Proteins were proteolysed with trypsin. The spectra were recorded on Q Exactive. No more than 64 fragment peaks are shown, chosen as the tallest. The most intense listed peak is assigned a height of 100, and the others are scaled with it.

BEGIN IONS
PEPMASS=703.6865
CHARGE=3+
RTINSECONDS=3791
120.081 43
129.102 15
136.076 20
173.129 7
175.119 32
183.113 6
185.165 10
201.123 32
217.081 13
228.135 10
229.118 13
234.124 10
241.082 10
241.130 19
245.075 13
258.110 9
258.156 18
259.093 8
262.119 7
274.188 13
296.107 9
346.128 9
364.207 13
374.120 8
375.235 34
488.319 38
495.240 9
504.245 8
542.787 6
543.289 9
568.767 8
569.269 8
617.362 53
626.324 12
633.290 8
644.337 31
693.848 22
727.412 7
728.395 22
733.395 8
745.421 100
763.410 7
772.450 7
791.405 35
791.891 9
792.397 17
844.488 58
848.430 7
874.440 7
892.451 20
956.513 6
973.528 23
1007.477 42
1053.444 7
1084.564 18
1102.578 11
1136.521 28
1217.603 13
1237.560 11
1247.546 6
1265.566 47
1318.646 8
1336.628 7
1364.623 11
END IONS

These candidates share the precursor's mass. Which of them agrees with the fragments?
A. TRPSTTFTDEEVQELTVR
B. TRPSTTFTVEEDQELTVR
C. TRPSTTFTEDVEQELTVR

Selected: A, TRPSTTFTDEEVQELTVR.

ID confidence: very strong, 99%
Assignments: 175.119 (y1+), 274.188 (y2+), 375.235 (y3+), 488.319 (y4+), 617.362 (y5+), 745.421 (y6+), 844.488 (y7+), 973.528 (y8+), 1102.578 (y9+), 1217.603 (y10+), 1318.646 (y11+), 258.156 (b2+), 543.289 (b5+), 644.337 (b6+), 791.405 (b7+), 892.451 (b8+), 1007.477 (b9+), 504.245 (b9++), 1136.521 (b10+), 568.767 (b10++), 1265.566 (b11+), 633.290 (b11++), 1364.623 (b12+), 727.412 (y6-H2O+), 728.395 (y6-NH3+), 364.207 (y6-H2O++), 956.513 (y8-NH3+), 1084.564 (y9-H2O+), 542.787 (y9-H2O++), 241.130 (b2-NH3+), 626.324 (b6-H2O+), 874.440 (b8-H2O+), 495.240 (b9-H2O++), 1247.546 (b11-H2O+), 763.410 (a7+), 173.129 (int(TV-CO)), 183.113 (int(TV-H2O)), 201.123 (int(TV)), 217.081 (int(TD)), 228.135 (int(VQ)), 229.118 (int(EV)), 241.082 (int(EE-H2O)), 245.075 (int(DE)), 258.110 (int(QE)), 259.093 (int(EE)), 374.120 (int(DEE)), 120.081 (imm(F)), 569.269 (b10++ 13C)